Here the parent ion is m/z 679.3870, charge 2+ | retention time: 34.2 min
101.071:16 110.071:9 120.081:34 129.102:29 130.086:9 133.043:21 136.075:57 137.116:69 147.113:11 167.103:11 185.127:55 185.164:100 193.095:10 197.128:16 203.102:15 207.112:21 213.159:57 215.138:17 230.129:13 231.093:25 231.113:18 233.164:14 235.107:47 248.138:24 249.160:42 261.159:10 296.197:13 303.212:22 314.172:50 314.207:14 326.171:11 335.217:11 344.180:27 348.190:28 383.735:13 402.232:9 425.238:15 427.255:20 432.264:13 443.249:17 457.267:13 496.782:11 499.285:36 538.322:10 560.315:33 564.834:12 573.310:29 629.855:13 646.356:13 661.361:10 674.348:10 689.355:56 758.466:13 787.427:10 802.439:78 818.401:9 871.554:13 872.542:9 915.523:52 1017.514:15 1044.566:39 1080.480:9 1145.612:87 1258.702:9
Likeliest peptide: VLTELLEQERK
Match confidence: 0.99
Modifications: none
Elemental formula: C59H104N16O20
Mass error: -1.3 ppm
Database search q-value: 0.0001
From protein: Treacle protein (TCOF1, Q13428)
Location: 1318-1328
Neutral mass: 1356.759 Da
Residues the ladder does not order: Q8-E9
Peaks accounted for:
ion	m/z
imm(Q)	101.071
y1-H2O+	129.102
y1-NH3+	130.086
y1+	147.113
a2+	185.164
int(LT-H2O)	197.128
b2+	213.159
int(LT)	215.138
b3-H2O+	296.197
y2+	303.212
b3+	314.207
int(LTE-H2O)	326.171
int(LTE)	344.180
b4-H2O+	425.238
b4+	443.249
int(LTEL)	457.267
b5-H2O+	538.322
y4+	560.315
y9++	573.310
y10++	629.855
y5+	689.355
y6+	802.439
y7+	915.523
y8+	1044.566
y9+	1145.612
y10+	1258.702

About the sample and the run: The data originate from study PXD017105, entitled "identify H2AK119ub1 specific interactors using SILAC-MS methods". Sample organism: Homo sapiens. Experimental condition: strain: HEK293T; material: nuclear extract pull-down; extract: mononucleosome pull-down, in-gel digest; bait: H2AK119ub1 mononucleosome and unmodified H2A mononucleosome mixed. The proteins had been digested by trypsin. Spectra were acquired by HCD fragmentation; the instrument was Q Exactive.